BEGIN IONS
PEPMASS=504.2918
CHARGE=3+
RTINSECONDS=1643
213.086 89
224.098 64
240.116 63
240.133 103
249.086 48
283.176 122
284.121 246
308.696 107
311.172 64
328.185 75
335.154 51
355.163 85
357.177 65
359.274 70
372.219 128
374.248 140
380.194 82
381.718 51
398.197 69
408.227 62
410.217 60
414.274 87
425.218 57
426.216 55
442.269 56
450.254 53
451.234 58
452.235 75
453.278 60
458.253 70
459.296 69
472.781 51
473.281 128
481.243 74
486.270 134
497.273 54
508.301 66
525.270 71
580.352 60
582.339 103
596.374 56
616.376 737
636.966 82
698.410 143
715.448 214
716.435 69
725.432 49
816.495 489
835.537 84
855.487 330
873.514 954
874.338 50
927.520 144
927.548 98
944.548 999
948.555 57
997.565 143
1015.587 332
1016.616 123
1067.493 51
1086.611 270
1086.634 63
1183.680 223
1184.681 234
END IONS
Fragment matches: {"y(3)": 374.25, "y(5)": 616.38, "y(5)^2+": 308.70, "y(6)": 715.45, "y(7)": 816.50, "y(8)": 873.51, "y(9)": 944.55, "y(9)^2+": 472.78, "y(10)": 1015.59, "y(10)^2+": 508.30, "y(11)": 1086.63, "y(12)": 1183.68, "b(3)": 328.19, "y(4)-17": 486.27, "y(6)-17": 698.41, "y(9)-17": 927.52, "y(10)-18": 997.57, "int. DP": 213.09, "int. PAA": 240.13, "int. PAAA": 311.17, "int. DPAA": 355.16, "int. IEKA": 442.27, "y(12) isotope": 1184.68}
ID: LVDPAAAGTVIEKAR (0.99)
PTMs: none | Chemical formula: C66H115N19O21 | Calculated mass: 1509.8515 Da | Precursor mass error: +1.4 ppm | Intensity explained: 61% | Backbone bonds with an ion: 9 of 14 | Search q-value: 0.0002 | Observed mass: 1509.854 Da | Cleavage: one end was not made by the enzyme

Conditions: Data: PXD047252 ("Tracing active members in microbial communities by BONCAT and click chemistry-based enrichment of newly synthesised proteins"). Organisms in this study: Saccharomyces cerevisiae and Escherichia coli str. K-12 substr. W3110. The study develops a workflow to enrich newly synthesised proteins labelled by BONCAT (azidohomoalanine) using click chemistry and streptavidin affinity capture for metaproteomics. It was tested on a mixture of AHA-labelled E. coli shifted from glucose to lactose and unlabelled yeast. It was then applied to a laboratory biogas reactor community shifted from glucose to ethanol. Recorded for this sample: extract: newly synthesised protein eluate (amino acid-blocked streptavidin beads). The sample was digested using trypsin. Acquired on Bruker Daltonics timsTOF series.